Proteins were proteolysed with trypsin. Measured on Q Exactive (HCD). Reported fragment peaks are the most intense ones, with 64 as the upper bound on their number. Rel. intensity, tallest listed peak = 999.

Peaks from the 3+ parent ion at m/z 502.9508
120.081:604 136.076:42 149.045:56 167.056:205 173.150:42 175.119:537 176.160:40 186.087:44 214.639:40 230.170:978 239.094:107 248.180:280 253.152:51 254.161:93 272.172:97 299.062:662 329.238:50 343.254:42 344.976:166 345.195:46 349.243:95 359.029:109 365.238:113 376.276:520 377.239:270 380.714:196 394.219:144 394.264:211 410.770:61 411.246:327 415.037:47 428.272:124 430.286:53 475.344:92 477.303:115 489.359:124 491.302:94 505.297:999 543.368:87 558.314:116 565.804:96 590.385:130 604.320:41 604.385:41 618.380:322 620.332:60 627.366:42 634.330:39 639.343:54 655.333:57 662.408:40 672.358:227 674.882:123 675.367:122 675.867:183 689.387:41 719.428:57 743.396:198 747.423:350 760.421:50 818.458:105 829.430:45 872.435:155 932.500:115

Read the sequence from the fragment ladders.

Neutral mass 1505.831 Da (precursor m/z 502.9508, 3+).

y series, read from the C-terminus, starting from water plus a proton (19.018):
y1 175.119: +156.101 = R
y3 428.272: +253.153 = perhaps P + R (order unknown)
y5 689.387: +261.115 = perhaps F + N (order unknown)
y6 760.421: +71.034 = A
End of the y ladder to MH+: 746.42 = an open gap

b series, N-terminal residue first, counted from a proton (1.007):
b1 377.239: +376.232 = F with the terminal +229.16
b2 505.297: +128.058 = Q
b3 618.380: +113.083 = L/I
b4 747.423: +129.043 = E
b5 818.458: +71.035 = A
b6 932.500: +114.042 = N

Given the precursor mass, the b ion at 932.500 and the y ion at 428.272 break bonds that are 147.07 apart: F

From these steps alone: [TMT6plex]-FQLEANF{253.153}R. Mass does not tell L from I, so L stands for either.

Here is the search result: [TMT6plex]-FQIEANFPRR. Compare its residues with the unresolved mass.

253.153: PR, 253.154 by calculation
Calculated mass 1505.831 Da; observed 1505.831 Da.

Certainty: near certain, 99%
Annotated peaks:
120.081  imm F
175.119  y1
186.087  int AN
214.639  y3++
230.170  tag ion
254.161  int PR
345.195  y5++
349.243  a1
377.239  b1
380.714  y6++
411.246  y3-NH3
428.272  y3
477.303  a2
505.297  b2
558.314  y4-NH3
565.804  y9++
590.385  a3
618.380  b3
672.358  y5-NH3
689.387  y5
719.428  a4
743.396  y6-NH3
747.423  b4
760.421  y6
818.458  b5
872.435  y7-NH3
932.500  b6